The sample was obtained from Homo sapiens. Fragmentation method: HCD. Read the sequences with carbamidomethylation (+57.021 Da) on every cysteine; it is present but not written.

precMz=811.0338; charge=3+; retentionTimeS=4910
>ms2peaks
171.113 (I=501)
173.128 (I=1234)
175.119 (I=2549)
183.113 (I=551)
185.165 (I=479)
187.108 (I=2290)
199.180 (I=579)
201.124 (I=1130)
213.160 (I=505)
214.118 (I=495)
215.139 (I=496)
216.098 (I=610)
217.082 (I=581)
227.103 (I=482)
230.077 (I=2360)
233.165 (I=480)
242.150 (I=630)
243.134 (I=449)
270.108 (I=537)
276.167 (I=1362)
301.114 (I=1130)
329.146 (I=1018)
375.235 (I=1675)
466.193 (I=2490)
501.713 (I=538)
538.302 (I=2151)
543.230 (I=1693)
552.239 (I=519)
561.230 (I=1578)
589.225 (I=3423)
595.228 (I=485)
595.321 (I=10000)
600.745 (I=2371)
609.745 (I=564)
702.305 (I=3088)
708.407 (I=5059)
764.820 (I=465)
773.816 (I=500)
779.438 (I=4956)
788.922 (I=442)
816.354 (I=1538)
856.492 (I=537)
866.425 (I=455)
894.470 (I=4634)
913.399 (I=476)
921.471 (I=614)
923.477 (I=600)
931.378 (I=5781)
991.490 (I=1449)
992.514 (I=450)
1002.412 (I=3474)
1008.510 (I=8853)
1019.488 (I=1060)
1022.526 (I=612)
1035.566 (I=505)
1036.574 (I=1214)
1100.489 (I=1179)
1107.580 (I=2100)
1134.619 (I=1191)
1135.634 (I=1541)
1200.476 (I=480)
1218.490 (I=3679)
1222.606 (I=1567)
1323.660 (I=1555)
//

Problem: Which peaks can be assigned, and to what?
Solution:
m/z 171.113: LG internal
m/z 173.128: VT-CO internal
m/z 175.119: y1
m/z 183.113: VT-H2O internal
m/z 187.108: a2
m/z 201.124: VT internal
m/z 214.118: VN internal
m/z 217.082: TD internal
m/z 230.077: ND internal
m/z 242.150: ALG internal
m/z 276.167: y2
m/z 301.114: NDA internal
m/z 329.146: DVN internal
m/z 375.235: y3
m/z 538.302: y4
m/z 595.321: y5
m/z 708.407: y6
m/z 779.438: y7
m/z 894.470: y8
m/z 991.490: y9-NH3
m/z 1008.510: y9
m/z 1100.489: y20-NH3²⁺
m/z 1107.580: y10
m/z 1222.606: y11
m/z 1323.660: y12

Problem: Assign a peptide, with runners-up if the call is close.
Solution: VDAM[Oxidation]DFINDATDVNDALGYVTR
P(correct): 0.90

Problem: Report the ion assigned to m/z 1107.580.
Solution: At m/z 1107.580 the ion is y10, which denotes the last 10 residues (VNDALGYVTR), charge 1+.

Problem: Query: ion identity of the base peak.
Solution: The identity of the m/z 595.321 peak is y5: the last 5 residues (GYVTR), charge 1+.